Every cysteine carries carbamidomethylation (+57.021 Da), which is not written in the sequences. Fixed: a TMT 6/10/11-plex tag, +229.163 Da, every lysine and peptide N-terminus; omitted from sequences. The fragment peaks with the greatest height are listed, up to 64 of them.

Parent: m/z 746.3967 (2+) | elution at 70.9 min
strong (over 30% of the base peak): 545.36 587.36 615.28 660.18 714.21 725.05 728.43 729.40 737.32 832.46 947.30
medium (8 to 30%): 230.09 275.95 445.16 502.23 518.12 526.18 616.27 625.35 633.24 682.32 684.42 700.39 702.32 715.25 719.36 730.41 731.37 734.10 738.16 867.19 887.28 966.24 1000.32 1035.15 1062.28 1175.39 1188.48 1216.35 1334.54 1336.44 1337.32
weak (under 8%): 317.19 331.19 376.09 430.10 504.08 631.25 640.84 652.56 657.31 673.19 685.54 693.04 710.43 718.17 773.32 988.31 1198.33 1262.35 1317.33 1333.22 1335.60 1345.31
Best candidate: SIDDINLSETR, 99%
Precursor error: +0.6 ppm
Bond coverage: 9 of 10
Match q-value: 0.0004
Species: Mus musculus
Specificity: one end was not made by the enzyme
Assignments: y2 = 275.95, b1 = 317.19, b2 = 430.10, b3 = 545.36, b4 = 660.18, y6 = 719.36, prec-H2O^2 = 737.32, b5 = 773.32, y7 = 832.46, b6 = 887.28, y8 = 947.30, b7 = 1000.32, y9 = 1062.28, y10 = 1175.39, a9 = 1188.48, b9-H2O = 1198.33, b9 = 1216.35, b10 = 1317.33

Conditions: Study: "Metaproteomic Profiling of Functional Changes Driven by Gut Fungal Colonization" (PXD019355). The sample was taken from Mus musculus. The proteins underwent trypsin digestion. Run on Orbitrap Fusion Lumos, fragmented with CID. Fragment tolerance: 0.5 m/z.